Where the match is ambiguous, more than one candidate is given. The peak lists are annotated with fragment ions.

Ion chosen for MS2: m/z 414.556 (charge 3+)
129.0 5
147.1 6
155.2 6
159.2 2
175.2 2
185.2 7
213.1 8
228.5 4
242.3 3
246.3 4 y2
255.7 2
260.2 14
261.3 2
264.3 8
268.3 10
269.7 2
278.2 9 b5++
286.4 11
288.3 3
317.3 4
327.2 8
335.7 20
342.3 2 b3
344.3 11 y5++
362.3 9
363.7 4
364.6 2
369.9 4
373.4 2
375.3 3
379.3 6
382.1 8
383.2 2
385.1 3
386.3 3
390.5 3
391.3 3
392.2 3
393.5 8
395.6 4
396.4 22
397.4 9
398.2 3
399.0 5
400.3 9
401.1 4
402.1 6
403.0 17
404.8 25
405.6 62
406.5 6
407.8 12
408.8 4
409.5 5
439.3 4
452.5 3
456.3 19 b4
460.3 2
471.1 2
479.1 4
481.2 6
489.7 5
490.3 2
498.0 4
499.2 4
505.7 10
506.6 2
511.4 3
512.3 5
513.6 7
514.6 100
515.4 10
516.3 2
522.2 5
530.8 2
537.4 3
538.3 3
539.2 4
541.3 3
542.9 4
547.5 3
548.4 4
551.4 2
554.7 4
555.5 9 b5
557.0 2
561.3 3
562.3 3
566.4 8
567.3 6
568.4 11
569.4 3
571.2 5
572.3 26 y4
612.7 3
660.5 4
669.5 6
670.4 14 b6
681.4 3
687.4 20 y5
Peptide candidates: {"KNVNVDYYVK": "very high"}
Modifications: none | Formula: C57H88N14O17 | Monoisotopic mass: 1240.6452 Da | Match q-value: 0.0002 | Stretches of unproven order: K1-V3, V9-K10

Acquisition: Organisms in this study: Bathymodiolus thermophilus and Bathymodiolus azoricus. Sample details: material: gill tissue. Protease: trypsin. The fragment scans are low resolution (about ±0.5 m/z).